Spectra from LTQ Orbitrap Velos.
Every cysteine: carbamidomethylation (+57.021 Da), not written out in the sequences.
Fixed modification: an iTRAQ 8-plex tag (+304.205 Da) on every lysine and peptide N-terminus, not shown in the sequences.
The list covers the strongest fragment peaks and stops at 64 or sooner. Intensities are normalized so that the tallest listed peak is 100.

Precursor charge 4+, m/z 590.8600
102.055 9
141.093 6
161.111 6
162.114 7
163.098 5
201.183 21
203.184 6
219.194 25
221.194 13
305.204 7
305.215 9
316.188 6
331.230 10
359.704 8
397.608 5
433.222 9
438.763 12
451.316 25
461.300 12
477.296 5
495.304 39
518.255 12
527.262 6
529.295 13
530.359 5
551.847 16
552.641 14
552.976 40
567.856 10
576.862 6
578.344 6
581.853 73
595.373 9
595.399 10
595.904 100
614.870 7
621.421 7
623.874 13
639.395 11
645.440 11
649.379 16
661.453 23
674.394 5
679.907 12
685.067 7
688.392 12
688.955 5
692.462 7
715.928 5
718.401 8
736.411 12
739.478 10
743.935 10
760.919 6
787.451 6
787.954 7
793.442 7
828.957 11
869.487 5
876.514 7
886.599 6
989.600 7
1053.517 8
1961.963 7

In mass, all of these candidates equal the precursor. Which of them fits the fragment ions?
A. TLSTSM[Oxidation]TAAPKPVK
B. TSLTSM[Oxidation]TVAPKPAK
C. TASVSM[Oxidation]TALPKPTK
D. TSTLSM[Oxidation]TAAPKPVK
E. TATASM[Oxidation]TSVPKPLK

Candidate E, TATASM[Oxidation]TSVPKPLK. Matched b and y ion counts: 1 for A, 1 for B, 2 for C, 1 for D and 12 for E.

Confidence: probable, 90%
Fragment annotation:
- 305.22: cleaved tag
- 331.23: y3++
- 397.61: y5+++
- 451.32: y1
- 477.30: b2
- 578.34: b3
- 595.90: y5++
- 645.44: y6++
- 649.38: b4
- 661.45: y3
- 688.96: y7++
- 718.40: b5-H2O
- 736.41: b5
- 739.48: y8++
- 1053.52: b8-H2O